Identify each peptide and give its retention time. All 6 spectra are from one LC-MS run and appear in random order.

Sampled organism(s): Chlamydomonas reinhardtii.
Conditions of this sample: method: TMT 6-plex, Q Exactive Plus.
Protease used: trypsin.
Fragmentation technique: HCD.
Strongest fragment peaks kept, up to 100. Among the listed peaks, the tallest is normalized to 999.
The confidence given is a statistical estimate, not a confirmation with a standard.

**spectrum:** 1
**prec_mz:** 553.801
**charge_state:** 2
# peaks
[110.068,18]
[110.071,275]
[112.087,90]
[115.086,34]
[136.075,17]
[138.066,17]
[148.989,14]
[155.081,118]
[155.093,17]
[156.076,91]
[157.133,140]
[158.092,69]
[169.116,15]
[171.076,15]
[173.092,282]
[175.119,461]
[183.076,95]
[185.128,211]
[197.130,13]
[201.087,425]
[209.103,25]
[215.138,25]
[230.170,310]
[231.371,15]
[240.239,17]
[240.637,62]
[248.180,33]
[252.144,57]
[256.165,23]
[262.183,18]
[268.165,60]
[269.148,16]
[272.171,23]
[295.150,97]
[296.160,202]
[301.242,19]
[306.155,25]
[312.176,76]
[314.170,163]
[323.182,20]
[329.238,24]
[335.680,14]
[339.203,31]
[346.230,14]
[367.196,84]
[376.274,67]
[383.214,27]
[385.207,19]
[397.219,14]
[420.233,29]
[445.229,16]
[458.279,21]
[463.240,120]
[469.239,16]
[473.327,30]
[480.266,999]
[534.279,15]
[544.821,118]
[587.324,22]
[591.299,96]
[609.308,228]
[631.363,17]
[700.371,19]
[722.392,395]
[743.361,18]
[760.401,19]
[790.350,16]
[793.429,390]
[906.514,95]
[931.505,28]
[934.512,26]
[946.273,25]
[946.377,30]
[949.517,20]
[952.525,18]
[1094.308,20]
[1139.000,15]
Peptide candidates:
#1 EALALEPAHR, 0.99
Interpreted peaks: 110.071 -> immonium H; 112.087 -> immonium R-NH3; 157.133 -> int AL-CO; 158.092 -> y1-NH3; 173.092 -> a2; 175.119 -> y1; 183.076 -> b2-H2O; 185.128 -> int AL; 201.087 -> b2; 209.103 -> int AH; 256.165 -> int ALA; 295.150 -> y2-NH3; 296.160 -> b3-H2O; 306.155 -> int PAH; 312.176 -> y2; 314.170 -> b3; 367.196 -> b4-H2O; 383.214 -> y3; 385.207 -> b4; 397.219 -> y7++; 463.240 -> y4-NH3; 480.266 -> y4; 591.299 -> y5-H2O; 609.308 -> y5; 722.392 -> y6; 793.429 -> y7; 906.514 -> y8
Eluted at 131.6 min

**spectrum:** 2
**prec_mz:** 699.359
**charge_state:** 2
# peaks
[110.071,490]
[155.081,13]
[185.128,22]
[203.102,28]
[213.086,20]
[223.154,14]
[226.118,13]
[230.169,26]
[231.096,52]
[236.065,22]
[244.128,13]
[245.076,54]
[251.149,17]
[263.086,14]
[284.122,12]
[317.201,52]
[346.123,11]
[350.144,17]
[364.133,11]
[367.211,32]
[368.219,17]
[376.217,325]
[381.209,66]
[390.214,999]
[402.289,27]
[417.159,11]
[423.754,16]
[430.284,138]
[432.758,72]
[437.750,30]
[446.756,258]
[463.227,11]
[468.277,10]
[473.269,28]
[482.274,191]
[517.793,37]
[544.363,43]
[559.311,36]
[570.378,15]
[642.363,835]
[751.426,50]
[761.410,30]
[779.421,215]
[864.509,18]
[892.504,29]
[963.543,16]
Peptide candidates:
#1 [TMT6plex]-SLPDHLAATED, 0.99
Interpreted peaks: 110.071 -> immonium H; 185.128 -> int LA; 203.102 -> int TE-CO; 213.086 -> int PD; 223.154 -> int HL-CO; 226.118 -> int AAT-H2O; 230.169 -> cleaved tag; 231.096 -> int TE; 244.128 -> int AAT; 245.076 -> y2-H2O; 251.149 -> int HL; 263.086 -> y2; 317.201 -> b1; 346.123 -> y3-H2O; 350.144 -> int PDH; 364.133 -> y3; 381.209 -> b5-H2O++; 390.214 -> b5++; 402.289 -> a2; 417.159 -> y4-H2O; 430.284 -> b2; 437.750 -> b6-H2O++; 446.756 -> b6++; 463.227 -> int LPDH; 473.269 -> b7-H2O++; 482.274 -> b7++; 517.793 -> b8++; 559.311 -> b9-H2O++; 642.363 -> b4; 751.426 -> a5; 761.410 -> b5-H2O; 779.421 -> b5; 864.509 -> a6; 892.504 -> b6; 963.543 -> b7
Eluted at 217.3 min

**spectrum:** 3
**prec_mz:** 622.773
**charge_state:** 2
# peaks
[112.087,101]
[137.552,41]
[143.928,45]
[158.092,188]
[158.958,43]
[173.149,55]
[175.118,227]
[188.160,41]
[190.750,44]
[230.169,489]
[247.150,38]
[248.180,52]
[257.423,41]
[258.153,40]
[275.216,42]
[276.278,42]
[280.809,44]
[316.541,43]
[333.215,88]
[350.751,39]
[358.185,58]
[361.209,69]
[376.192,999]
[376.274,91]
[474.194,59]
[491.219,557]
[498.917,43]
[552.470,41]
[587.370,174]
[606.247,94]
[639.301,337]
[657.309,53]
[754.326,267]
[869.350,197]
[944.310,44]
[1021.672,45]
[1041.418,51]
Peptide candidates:
#1 [TMT6plex]-MYDN[Deamidated]DGSGR, 0.98
Interpreted peaks: 112.087 -> immonium R-NH3; 158.092 -> y1-NH3; 175.118 -> y1; 230.169 -> cleaved tag; 333.215 -> a1; 358.185 -> y4-H2O; 361.209 -> b1; 376.192 -> y4; 474.194 -> y5-NH3; 491.219 -> y5; 606.247 -> y6; 639.301 -> b3; 754.326 -> b4; 869.350 -> b5
Eluted at 139.4 min

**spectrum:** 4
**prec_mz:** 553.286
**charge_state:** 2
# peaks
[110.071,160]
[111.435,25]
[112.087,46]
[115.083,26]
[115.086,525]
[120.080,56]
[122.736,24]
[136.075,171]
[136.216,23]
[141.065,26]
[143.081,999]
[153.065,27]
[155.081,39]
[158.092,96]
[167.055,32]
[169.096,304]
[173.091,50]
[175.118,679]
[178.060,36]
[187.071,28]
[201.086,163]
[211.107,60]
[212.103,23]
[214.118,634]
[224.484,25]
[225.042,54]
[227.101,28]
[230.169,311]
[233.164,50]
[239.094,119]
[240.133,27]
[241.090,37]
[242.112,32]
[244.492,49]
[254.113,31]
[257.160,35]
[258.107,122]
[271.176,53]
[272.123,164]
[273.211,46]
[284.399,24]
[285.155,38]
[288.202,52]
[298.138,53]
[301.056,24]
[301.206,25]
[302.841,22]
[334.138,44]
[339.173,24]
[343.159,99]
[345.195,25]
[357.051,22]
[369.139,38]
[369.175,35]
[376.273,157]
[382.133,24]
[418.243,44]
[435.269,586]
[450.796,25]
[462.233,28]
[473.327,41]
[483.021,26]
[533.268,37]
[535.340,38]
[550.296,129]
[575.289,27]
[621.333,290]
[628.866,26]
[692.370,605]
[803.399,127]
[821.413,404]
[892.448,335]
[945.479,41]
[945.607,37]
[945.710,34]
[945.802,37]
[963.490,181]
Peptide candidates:
#1 AAAAEAADFLR, 0.99
Interpreted peaks: 112.087 -> immonium R-NH3; 115.086 -> a2; 120.080 -> immonium F; 143.081 -> b2; 158.092 -> y1-NH3; 173.091 -> int AE-CO; 175.118 -> y1; 187.071 -> int AD; 201.086 -> int AE; 214.118 -> b3; 254.113 -> int AAE-H2O; 257.160 -> a4; 258.107 -> int AAD; 271.176 -> y2-NH3; 272.123 -> int AAE; 285.155 -> b4; 288.202 -> y2; 334.138 -> int ADF; 343.159 -> int AAAE; 418.243 -> y3-NH3; 435.269 -> y3; 533.268 -> y4-NH3; 550.296 -> y4; 621.333 -> y5; 692.370 -> y6; 803.399 -> y7-H2O; 821.413 -> y7; 892.448 -> y8; 945.479 -> y9-H2O; 963.490 -> y9
Eluted at 220.4 min

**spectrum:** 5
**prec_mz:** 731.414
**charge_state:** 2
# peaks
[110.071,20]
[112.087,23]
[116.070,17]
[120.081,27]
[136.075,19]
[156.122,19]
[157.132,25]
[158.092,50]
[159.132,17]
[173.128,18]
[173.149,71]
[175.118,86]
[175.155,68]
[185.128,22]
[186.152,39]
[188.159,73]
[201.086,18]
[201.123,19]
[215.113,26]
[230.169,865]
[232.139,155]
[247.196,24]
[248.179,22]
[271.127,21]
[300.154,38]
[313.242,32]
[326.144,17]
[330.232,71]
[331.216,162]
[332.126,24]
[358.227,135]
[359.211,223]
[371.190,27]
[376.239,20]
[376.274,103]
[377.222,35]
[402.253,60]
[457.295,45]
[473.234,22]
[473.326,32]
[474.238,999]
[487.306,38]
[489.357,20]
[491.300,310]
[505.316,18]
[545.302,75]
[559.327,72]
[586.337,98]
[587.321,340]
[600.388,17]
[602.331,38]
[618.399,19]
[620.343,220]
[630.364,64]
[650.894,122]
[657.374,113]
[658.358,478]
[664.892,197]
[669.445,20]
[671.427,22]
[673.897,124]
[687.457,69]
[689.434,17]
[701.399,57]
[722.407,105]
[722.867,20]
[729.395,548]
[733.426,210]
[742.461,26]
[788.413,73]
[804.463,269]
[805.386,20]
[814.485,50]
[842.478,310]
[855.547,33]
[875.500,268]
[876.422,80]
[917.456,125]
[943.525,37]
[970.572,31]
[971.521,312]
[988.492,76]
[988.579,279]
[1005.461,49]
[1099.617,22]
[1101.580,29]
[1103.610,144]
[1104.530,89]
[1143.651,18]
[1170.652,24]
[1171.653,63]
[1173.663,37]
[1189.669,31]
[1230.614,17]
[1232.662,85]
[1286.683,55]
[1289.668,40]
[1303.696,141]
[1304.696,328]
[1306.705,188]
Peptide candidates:
#1 [TMT6plex]-EDLAALEK[TMT6plex]D, 0.99
Interpreted peaks: 157.132 -> int LA-CO; 185.128 -> int LA; 230.169 -> cleaved tag; 300.154 -> int DLA; 331.216 -> a1; 359.211 -> b1; 371.190 -> int DLAA; 474.238 -> b2; 487.306 -> int EK[TMT6plex]; 491.300 -> y2; 559.327 -> a3; 587.321 -> b3; 600.388 -> int LEK[TMT6plex]; 602.331 -> y3-H2O; 620.343 -> y3; 630.364 -> a4; 658.358 -> b4; 664.892 -> b8++; 671.427 -> int ALEK[TMT6plex]; 701.399 -> a5; 722.407 -> precursor-H2O++; 729.395 -> b5; 733.426 -> y4; 804.463 -> y5; 814.485 -> a6; 842.478 -> b6; 875.500 -> y6; 943.525 -> a7; 970.572 -> y7-H2O; 971.521 -> b7; 988.579 -> y7; 1103.610 -> y8
Eluted at 229.0 min

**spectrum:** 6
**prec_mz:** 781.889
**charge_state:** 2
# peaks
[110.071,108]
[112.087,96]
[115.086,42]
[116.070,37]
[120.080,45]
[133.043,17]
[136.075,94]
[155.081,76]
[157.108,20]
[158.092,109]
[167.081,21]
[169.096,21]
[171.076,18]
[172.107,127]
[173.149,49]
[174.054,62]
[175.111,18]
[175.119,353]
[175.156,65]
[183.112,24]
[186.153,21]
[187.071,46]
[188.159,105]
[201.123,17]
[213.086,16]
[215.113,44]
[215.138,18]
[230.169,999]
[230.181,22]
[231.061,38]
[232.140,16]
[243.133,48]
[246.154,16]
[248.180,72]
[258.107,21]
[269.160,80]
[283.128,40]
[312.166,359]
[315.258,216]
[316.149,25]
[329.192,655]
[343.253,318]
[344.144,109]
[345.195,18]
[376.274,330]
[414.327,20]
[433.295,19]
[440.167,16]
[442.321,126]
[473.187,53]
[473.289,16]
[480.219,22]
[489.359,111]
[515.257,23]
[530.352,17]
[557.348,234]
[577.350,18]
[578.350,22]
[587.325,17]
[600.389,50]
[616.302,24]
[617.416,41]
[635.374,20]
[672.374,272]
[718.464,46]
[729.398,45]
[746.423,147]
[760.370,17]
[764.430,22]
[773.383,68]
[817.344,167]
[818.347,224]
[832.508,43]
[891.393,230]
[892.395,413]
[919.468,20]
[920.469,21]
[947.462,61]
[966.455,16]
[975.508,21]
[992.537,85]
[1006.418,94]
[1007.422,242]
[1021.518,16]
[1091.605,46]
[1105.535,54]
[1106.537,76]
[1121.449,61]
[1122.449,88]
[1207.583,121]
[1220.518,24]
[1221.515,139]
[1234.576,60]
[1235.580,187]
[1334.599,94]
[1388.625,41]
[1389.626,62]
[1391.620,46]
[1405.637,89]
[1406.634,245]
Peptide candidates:
#1 [TMT6plex]-LVDDGW[Dioxidation]TGEPGR, 0.90
Interpreted peaks: 112.087 -> immonium R-NH3; 157.108 -> y1-H2O; 158.092 -> y1-NH3; 175.119 -> y1; 215.113 -> y2-NH3; 230.169 -> cleaved tag; 232.140 -> y2; 312.166 -> y3-NH3; 315.258 -> a1; 329.192 -> y3; 343.253 -> b1; 414.327 -> a2; 442.321 -> b2; 515.257 -> y5; 557.348 -> b3; 616.302 -> y6; 672.374 -> b4; 729.398 -> b5; 817.344 -> y7-NH3; 891.393 -> y8; 919.468 -> a6; 920.469 -> a6 isotope; 947.462 -> b6; 1006.418 -> y9; 1105.535 -> b8; 1121.449 -> y10; 1220.518 -> y11; 1234.576 -> b9
Eluted at 227.3 min